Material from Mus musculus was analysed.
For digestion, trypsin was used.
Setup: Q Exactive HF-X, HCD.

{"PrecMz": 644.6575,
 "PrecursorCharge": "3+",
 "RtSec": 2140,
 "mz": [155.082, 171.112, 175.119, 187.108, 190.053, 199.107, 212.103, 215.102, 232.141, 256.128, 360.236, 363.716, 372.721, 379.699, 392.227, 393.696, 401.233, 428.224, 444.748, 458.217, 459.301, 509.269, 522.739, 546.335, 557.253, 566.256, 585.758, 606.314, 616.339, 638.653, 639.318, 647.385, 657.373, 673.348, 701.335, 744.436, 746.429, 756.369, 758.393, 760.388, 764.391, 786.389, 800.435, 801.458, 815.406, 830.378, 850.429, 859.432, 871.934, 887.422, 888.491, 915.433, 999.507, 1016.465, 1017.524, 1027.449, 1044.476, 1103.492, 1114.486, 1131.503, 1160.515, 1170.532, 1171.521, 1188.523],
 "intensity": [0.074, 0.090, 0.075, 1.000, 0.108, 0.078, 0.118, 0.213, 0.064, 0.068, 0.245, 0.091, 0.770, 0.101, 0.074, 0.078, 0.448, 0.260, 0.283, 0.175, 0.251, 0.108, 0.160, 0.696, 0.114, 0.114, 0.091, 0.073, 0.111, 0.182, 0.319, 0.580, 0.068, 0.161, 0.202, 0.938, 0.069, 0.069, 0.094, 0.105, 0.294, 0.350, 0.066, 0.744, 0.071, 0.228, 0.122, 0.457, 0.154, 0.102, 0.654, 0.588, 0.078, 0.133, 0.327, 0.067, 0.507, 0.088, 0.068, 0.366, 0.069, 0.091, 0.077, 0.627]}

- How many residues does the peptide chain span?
  Peptide length = 18 residues.

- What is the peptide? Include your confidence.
  DVGRPNFEESGPTSVGRK (prob. 99%)

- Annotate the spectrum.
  {"y3": 360.236, "y4": 459.301, "y5": 546.335, "y6": 647.385, "y7": 744.436, "y7++": 372.721, "y8": 801.458, "y8++": 401.233, "y9": 888.491, "y9++": 444.748, "y10": 1017.524, "y10++": 509.269, "y16++": 859.432, "y17+++": 606.314, "b2": 215.102, "b4": 428.224, "b6": 639.318, "b7": 786.389, "b7++": 393.696, "b8": 915.433, "b8++": 458.217, "b9": 1044.476, "b9++": 522.739, "b10": 1131.503, "b10++": 566.256, "b11": 1188.523, "y7-H2O++": 363.716, "y8-H2O++": 392.227, "y10-H2O": 999.507, "y16-H2O++": 850.429, "b9-NH3": 1027.449, "b10-NH3": 1114.486, "b10-H2O++": 557.253, "b11-H2O++": 585.758, "a2": 187.108, "a7": 758.393, "precursor-H2O+++": 638.653, "internal GP": 155.082, "internal PT-CO": 171.112, "internal PT": 199.107, "internal PN": 212.103, "internal GPT": 256.128}